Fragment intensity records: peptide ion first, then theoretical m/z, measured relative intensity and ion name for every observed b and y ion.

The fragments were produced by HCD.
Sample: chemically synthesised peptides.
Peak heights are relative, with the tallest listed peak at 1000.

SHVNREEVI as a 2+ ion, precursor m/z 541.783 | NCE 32
132.102(90) y1+|225.098(890) b2+|231.170(60) y2+|297.659(20) b5++|324.167(160) b3+|362.180(80) b6++|426.702(730) b7++|476.236(320) b8++|498.267(250) y8++|594.311(20) b5+
645.357(30) y5+|723.353(40) b6+|759.400(470) y6+|852.396(440) b7+|858.468(1000) y7+|951.464(110) b8+

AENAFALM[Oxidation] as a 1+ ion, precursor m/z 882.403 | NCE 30
166.053(1000) y1+|201.087(190) b2+|279.137(930) y2+|315.130(810) b3+|350.174(500) y3+|386.167(950) b4+|497.243(320) y4+|533.235(350) b5+|604.273(450) b6+|682.323(60) y6+
717.357(130) b7+

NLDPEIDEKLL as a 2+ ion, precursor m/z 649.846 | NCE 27
132.102(90) y1+|228.134(750) b2+|245.186(90) y2+|343.161(290) b3+|373.281(70) y3+|478.769(310) y8++|502.324(90) y4+|536.282(120) y9++|617.350(90) y5+|730.435(60) y6+
859.477(50) y7+|956.530(1000) y8+|1071.557(470) y9+

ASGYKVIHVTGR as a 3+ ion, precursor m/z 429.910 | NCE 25
159.076(213) b2+|175.119(27) y1+|216.632(13) y4++|232.140(40) y2+|285.161(253) y5++|333.188(467) y3+|341.703(40) y6++|379.161(13) b4+|391.238(80) y7++|428.737(413) b8++
432.257(720) y4+|455.285(347) y8++|478.272(67) b9++|536.817(187) y9++|565.327(1000) y10++|569.315(280) y5+|606.325(107) b6+|608.844(693) y11++|682.399(200) y6+|719.409(200) b7+
781.468(147) y7+|856.468(53) b8+|909.563(13) y8+

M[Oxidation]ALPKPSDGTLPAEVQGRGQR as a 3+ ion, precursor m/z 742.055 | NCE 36
175.119(90) y1+|219.080(300) b2+|332.164(180) b3+|360.199(30) y3+|400.728(30) y7++|549.294(110) y10++|656.360(40) y12++|684.871(600) y13++|701.380(20) y6+|741.396(580) b7+
742.384(750) y14++|785.900(90) y15++|826.422(60) b16++|834.427(1000) y16++|898.474(110) y17++|947.000(520) y18++|1003.543(40) y19++|1097.581(70) y10+|1651.836(20) b16+